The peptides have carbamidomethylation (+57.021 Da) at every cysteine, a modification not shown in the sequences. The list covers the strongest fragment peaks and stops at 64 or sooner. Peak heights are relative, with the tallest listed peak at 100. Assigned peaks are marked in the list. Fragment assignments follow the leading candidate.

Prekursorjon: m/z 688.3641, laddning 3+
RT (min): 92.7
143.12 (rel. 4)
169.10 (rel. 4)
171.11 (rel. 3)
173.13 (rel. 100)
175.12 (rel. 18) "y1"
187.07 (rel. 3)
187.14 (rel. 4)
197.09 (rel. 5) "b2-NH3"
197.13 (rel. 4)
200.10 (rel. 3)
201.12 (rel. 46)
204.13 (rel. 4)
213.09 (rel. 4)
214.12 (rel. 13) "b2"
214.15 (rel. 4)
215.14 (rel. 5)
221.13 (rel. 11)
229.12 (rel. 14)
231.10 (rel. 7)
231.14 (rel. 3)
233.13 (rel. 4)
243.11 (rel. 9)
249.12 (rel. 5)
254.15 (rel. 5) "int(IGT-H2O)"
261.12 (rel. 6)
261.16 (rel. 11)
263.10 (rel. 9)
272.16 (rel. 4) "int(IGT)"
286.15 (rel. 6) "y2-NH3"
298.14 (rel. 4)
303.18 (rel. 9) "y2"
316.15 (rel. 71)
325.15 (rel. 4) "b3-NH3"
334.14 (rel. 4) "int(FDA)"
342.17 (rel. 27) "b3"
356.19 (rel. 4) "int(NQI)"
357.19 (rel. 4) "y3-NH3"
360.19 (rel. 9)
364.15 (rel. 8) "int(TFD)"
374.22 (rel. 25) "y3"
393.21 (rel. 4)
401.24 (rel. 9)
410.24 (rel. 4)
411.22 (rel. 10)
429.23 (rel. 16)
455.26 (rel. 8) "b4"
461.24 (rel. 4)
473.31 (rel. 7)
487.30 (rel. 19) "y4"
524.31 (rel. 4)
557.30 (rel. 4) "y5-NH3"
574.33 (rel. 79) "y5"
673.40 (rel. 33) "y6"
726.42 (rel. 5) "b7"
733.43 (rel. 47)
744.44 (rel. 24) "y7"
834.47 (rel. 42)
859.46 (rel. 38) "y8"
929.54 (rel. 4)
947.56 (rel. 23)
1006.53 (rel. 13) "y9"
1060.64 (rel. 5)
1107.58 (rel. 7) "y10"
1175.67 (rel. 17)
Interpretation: VNQIGTLTETFDAVSLAQR
Est. probability: 0.99
Formula: C89H147N25O31
Mass error: +0.5 ppm
Bonds covered: 14 of 18
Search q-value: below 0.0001
Protein match: Phosphopyruvate hydratase (eno, A0ACD4B373)
Protein positions: 336-354
Observed mass: 2062.070 Da
Likely also present: SIDLLTPYVLGGK (2+, m/z 688.40): b2 201.12, y2 204.13, y3 261.16, b3 316.15, b4 429.23, y7 733.43, y8 834.47, y9 947.56, y10 1060.64, y11 1175.67

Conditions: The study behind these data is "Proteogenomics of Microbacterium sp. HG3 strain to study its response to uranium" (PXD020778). The material is from Microbacterium sp. The study examines the proteome of Microbacterium sp. HG3 exposed to 10 µM uranyl nitrate compared with unexposed control cultures. Samples were taken 30 min, 4 h and 24 h after exposure, and spectra were searched against a protein database derived from the strain's complete genome. The sample: strain: HG3. Protease used: trypsin. The data come from Q Exactive HF.